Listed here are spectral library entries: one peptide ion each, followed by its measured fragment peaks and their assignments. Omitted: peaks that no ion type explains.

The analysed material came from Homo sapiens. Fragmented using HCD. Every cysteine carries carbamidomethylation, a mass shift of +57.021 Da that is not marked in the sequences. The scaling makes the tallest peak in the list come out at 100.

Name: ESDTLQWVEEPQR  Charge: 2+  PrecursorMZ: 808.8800
m/z 175.119 (14) y1
m/z 189.086 (4) a2
m/z 199.070 (3) b2-H2O
m/z 217.081 (4) b2
m/z 242.149 (6) internal LQ
m/z 314.098 (11) b3-H2O
m/z 332.107 (4) b3
m/z 383.204 (13) y3-NH3
m/z 400.230 (68) y3
m/z 415.146 (30) b4-H2O
m/z 433.157 (15) b4
m/z 528.226 (19) b5-H2O
m/z 529.276 (36) y4
m/z 546.239 (14) b5
m/z 658.315 (61) y5
m/z 674.299 (5) b6
m/z 757.383 (69) y6
m/z 842.371 (11) b7-H2O
m/z 943.461 (100) y7
m/z 1053.512 (4) y8-H2O
m/z 1054.496 (22) y8-NH3
m/z 1071.518 (75) y8
m/z 1184.598 (17) y9
Estimated confidence: confident, 99%

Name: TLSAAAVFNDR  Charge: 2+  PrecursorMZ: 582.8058
m/z 120.081 (16) immonium F
m/z 159.077 (8) internal SA
m/z 175.119 (24) y1
m/z 187.144 (100) a2
m/z 215.139 (28) b2
m/z 230.113 (7) internal SAA
m/z 284.160 (10) b3-H2O
m/z 404.188 (5) y3
m/z 551.257 (17) y4
m/z 650.325 (19) y5
m/z 721.362 (25) y6
m/z 792.399 (23) y7
m/z 863.436 (13) y8
m/z 950.468 (58) y9
Estimated confidence: confident, 99%

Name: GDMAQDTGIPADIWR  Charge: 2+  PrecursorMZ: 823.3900
m/z 159.092 (4) immonium W
m/z 175.119 (14) y1
m/z 183.149 (3) internal IP-CO
m/z 200.103 (3) internal AQ
m/z 211.143 (5) internal IP
m/z 244.092 (6) internal QD
m/z 284.122 (9) internal PAD
m/z 304.095 (14) b3
m/z 315.129 (2) internal AQD
m/z 347.137 (3) a4
m/z 361.196 (8) y2
m/z 375.133 (8) b4
m/z 397.206 (5) internal IPAD
m/z 474.282 (27) y3
m/z 589.307 (5) y4
m/z 740.372 (8) y6-NH3
m/z 757.398 (100) y6
m/z 870.481 (7) y7
m/z 927.508 (26) y8
m/z 1028.552 (28) y9
m/z 1143.582 (23) y10
m/z 1271.645 (6) y11
Estimated confidence: confident, 99%

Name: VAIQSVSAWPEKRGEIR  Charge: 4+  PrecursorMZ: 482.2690
m/z 143.117 (22) a2
m/z 157.133 (16) internal AI-CO
m/z 159.091 (37) immonium W
m/z 159.111 (10) internal SV-CO
m/z 171.112 (18) b2
m/z 175.118 (4) y1
m/z 185.128 (6) internal AI
m/z 187.107 (4) internal SV
m/z 216.096 (5) internal QS
m/z 242.150 (12) internal IQ
m/z 284.195 (4) b3
m/z 288.202 (17) y2
m/z 313.188 (3) internal AIQ
m/z 328.856 (7) y8^3+
m/z 379.733 (16) y6^2+
m/z 390.884 (3) y9^3+
m/z 443.573 (4) y11^3+
m/z 484.272 (5) y8-NH3^2+
m/z 492.781 (91) y8^2+
m/z 499.289 (7) b5
m/z 585.821 (38) y9^2+
m/z 621.337 (30) y10^2+
m/z 656.344 (7) y11-NH3^2+
m/z 664.854 (100) y11^2+
m/z 697.364 (4) internal PEKRGE
m/z 714.387 (23) y12^2+
m/z 748.900 (6) y13-H2O^2+
m/z 757.905 (69) y13^2+
m/z 813.424 (13) y14-NH3^2+
m/z 821.935 (25) y14^2+
m/z 967.536 (4) y8-NH3
Estimated confidence: confident, 99%